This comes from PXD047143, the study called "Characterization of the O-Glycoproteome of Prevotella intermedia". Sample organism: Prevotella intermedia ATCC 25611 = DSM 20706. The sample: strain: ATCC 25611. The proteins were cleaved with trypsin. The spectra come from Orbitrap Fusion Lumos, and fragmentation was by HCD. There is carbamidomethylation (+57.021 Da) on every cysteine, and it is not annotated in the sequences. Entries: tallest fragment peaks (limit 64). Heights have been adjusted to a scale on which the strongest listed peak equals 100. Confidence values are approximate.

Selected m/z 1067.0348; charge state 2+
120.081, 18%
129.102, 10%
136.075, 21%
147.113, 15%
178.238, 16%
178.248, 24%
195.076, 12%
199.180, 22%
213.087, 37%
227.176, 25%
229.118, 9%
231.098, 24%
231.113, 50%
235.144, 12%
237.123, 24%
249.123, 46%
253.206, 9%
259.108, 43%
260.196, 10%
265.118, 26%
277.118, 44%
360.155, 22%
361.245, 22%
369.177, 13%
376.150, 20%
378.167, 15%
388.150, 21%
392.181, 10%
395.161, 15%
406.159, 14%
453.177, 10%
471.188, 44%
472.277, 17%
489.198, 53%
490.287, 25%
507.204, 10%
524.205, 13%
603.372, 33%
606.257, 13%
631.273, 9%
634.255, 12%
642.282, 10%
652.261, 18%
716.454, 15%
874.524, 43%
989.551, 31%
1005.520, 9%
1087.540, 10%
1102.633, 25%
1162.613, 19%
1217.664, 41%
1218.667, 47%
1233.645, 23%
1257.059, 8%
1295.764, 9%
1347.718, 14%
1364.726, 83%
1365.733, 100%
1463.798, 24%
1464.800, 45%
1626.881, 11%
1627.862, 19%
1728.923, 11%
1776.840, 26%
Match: EFETYVFDLDGTLLETLK 99%
Elemental formula: C99H149N19O33 | Monoisotopic mass: 2132.0565 Da | Precursor mass error: -0.7 ppm | Share of listed intensity explained: 66% | Cleavages seen: 15 of 17 | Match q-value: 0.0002
Identified fragments:
mz,ion
1365.733,y12+i
1364.726,y12
489.198,b4-H2O
1218.667,y11+i
249.123,a2
277.118,b2
874.524,y8
259.108,b2-H2O
1217.664,y11
213.087,int. ET-H2O
603.372,y5
989.551,y9
265.118,int. TY
490.287,y4
227.176,int. LL
1102.633,y10
237.123,int. TY-CO
1463.798,y13
231.098,int. ET
199.180,int. LL-CO
361.245,y3
136.075,imm. Y
388.150,b3-H2O
652.261,b5-H2O
120.081,imm. F
472.277,y4-H2O
378.167,a3
147.113,y1
716.454,y6
406.159,b3
129.102,y1-H2O
507.204,b4
260.196,y2
229.118,int. DL